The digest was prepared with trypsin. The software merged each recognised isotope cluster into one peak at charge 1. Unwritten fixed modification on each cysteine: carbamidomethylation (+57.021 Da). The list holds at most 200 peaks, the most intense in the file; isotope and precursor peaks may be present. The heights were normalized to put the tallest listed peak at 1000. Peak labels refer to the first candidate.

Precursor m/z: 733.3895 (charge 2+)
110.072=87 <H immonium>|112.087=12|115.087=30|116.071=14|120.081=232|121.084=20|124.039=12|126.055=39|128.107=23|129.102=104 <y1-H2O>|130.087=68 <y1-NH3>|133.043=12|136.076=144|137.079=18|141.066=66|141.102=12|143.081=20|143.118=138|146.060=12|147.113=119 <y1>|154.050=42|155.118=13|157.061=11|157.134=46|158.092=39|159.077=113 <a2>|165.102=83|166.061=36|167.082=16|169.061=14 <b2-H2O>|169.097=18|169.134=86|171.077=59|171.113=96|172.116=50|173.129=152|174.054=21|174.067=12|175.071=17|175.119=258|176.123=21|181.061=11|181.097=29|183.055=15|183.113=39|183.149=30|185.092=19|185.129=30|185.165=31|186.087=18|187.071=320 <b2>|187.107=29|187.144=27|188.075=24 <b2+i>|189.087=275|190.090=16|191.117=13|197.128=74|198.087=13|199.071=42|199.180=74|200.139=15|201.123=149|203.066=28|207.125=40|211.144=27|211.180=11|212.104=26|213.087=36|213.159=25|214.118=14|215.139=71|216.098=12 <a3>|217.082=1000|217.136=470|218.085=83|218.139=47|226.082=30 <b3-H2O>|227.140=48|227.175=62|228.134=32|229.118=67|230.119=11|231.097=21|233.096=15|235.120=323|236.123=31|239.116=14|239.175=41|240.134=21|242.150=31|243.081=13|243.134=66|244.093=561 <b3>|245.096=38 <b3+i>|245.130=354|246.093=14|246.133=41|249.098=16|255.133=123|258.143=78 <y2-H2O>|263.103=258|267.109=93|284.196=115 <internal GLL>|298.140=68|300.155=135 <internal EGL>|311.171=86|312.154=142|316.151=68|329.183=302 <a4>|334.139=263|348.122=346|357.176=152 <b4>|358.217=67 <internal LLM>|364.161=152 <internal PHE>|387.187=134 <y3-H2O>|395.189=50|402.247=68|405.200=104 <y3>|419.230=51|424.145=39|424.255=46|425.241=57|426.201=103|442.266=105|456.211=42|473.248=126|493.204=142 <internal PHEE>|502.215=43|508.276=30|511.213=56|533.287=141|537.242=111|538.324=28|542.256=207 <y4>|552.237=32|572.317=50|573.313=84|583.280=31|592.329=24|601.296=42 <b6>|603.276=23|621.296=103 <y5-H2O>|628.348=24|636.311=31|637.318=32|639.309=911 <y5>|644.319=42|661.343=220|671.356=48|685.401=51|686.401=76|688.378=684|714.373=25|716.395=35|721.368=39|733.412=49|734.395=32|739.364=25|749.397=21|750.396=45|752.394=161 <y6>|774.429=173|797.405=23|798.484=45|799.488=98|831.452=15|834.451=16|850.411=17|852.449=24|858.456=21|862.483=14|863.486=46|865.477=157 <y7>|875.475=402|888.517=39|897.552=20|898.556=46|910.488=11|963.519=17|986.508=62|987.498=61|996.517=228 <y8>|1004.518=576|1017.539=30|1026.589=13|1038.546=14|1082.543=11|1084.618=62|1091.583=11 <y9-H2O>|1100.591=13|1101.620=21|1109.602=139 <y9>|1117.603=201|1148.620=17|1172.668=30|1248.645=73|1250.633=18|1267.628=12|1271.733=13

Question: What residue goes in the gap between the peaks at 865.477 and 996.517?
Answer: Between the peaks lies a gap of 131.040, matching methionine (M), for which the residue mass is 131.040.

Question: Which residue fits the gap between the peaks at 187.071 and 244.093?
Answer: Spacing 57.022 -> glycine (G), residue mass 57.021.

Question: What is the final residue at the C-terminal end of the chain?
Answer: That is lysine (K).

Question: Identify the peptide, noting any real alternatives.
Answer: GEGLLMLLPHEEK
Probability correct: 0.99
Close rivals: n/a